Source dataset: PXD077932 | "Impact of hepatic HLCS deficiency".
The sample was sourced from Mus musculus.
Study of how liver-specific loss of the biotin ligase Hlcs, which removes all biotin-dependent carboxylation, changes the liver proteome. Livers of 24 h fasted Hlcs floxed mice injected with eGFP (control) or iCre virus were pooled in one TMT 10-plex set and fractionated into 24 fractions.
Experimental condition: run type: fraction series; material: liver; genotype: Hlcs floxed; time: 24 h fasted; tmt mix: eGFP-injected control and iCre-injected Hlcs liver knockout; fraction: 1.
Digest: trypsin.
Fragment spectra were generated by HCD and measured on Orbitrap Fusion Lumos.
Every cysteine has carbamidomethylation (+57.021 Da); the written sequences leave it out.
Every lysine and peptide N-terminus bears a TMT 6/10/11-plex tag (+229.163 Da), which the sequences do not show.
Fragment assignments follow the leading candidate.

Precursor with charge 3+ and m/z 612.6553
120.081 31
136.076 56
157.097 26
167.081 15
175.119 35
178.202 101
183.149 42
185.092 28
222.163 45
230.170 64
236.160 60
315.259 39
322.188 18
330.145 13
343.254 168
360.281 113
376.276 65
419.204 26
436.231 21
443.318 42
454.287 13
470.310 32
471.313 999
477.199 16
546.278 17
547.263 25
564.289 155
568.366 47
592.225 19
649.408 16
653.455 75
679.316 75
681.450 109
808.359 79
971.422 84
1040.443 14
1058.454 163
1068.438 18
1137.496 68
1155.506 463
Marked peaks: 175.119 is y1, 322.188 is y2, 436.231 is y3, 564.289 is y4, 679.316 is y5, 808.359 is y6, 971.422 is y7, 1058.454 is y8, 1155.506 is y9, 343.254 is b1, 471.313 is b2, 568.366 is b3, 681.450 is b4, 419.204 is y3-NH3, 546.278 is y4-H2O, 547.263 is y4-NH3, 1040.443 is y8-H2O, 1137.496 is y9-H2O, 454.287 is b2-NH3, 315.259 is a1, 443.318 is a2, 653.455 is a4, 157.097 is int PS-CO, 167.081 is int PS-H2O, 185.092 is int PS, 477.199 is int PSYE, 592.225 is int PSYED, 120.081 is imm F, 136.076 is imm Y, 230.170 is intact tag
Putative peptide: IQPLPSYEDQNFR
Confidence: 99%
Not ruled out: none found
Modifications: only the fixed ones; Elemental formula: C80[13C]4H127N20[15N]O25; Calculated mass: 1834.9417 Da; Matched intensity: 86%; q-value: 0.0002; Protein's organism: Mus musculus; Observed mass: 1834.944 Da